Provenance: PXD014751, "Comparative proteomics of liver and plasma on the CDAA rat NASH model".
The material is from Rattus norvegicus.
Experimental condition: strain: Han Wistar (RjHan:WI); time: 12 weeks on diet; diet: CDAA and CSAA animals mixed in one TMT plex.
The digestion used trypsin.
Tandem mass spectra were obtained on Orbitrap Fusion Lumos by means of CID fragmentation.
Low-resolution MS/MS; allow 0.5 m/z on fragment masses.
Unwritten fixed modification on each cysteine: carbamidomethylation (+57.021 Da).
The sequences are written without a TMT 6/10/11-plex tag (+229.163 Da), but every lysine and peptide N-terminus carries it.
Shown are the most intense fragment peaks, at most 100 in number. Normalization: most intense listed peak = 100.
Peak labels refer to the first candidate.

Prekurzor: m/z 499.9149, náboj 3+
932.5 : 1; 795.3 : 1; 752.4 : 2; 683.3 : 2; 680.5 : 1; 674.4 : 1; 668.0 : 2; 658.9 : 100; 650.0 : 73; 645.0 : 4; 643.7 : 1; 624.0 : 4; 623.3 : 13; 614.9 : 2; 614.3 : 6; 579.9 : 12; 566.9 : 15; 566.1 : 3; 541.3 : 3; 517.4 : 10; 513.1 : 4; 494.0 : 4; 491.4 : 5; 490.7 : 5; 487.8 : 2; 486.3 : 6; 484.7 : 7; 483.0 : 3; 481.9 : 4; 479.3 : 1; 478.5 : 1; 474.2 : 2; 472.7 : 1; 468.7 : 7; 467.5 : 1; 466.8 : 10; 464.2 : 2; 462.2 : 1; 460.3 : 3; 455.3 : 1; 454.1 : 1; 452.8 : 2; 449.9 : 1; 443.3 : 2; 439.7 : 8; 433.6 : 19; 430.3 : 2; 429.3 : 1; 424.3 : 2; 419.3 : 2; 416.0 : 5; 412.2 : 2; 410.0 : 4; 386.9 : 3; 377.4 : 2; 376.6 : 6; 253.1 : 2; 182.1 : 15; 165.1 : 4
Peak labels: y1 at 182.1; b1 at 416.0; b9-H2O+++ at 433.6; b5++ at 466.8; p-H2O+++ at 494.0; y5 at 566.1; b7++ at 579.9; b8++ at 623.3; b9-H2O++ at 650.0; b9++ at 658.9
First choice: WIHEHPESAY
Probability correct: 99%
Mods: only the fixed ones | Theoretical neutral mass: 1496.7251 Da | Mass error: -1.5 ppm | Intensity explained: 62% | Cleavages seen: 5 of 9 | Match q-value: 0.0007 | From protein: Glycogen debranching enzyme (Agl, A6HVA9) | Position in protein: 227-236 | Taxon: Rattus norvegicus | Termini: one end was not made by the enzyme | Stretches of unproven order: I2-H5, P6-E7